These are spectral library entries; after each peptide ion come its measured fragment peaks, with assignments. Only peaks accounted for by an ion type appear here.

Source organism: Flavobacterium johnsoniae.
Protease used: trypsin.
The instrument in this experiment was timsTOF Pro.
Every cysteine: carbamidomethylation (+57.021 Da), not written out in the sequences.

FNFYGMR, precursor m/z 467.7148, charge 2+
363.181 ... 49 = y3
409.181 ... 5 = b3
459.208 ... 6 = precursor-NH3^2
526.244 ... 72 = y4
572.254 ... 3 = b4
656.285 ... 9 = y5-NH3
673.316 ... 100 = y5
770.328 ... 24 = y6-NH3
787.351 ... 58 = y6
Posterior probability: 99%

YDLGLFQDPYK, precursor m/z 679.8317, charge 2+
279.096 ... 14 = b2
286.140 ... 7 = int DLG
407.229 ... 25 = y3
431.193 ... 8 = b4-H2O
449.205 ... 17 = b4
522.258 ... 18 = y4
540.786 ... 6 = y9^2
562.288 ... 6 = b5
650.304 ... 6 = y5
797.386 ... 80 = y6
910.468 ... 26 = y7
950.464 ... 5 = y8-NH3
967.484 ... 100 = y8
1080.568 ... 9 = y9
1195.593 ... 5 = y10
Posterior probability: 99%

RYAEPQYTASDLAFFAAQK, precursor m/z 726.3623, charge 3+
346.209 ... 28 = y3
417.250 ... 6 = y4
496.230 ... 6 = b8-H2O^2
520.249 ... 29 = b4
531.763 ... 100 = b9-H2O^2
564.304 ... 9 = y5
626.326 ... 8 = y12-H2O^2
711.384 ... 27 = y6
745.370 ... 48 = b6
782.419 ... 54 = y7
908.440 ... 23 = b7
1009.474 ... 56 = b8
1010.550 ... 19 = y9
1080.511 ... 33 = b9
1097.572 ... 5 = y10
1264.572 ... 31 = b11-H2O
1432.733 ... 3 = y13
Posterior probability: 99%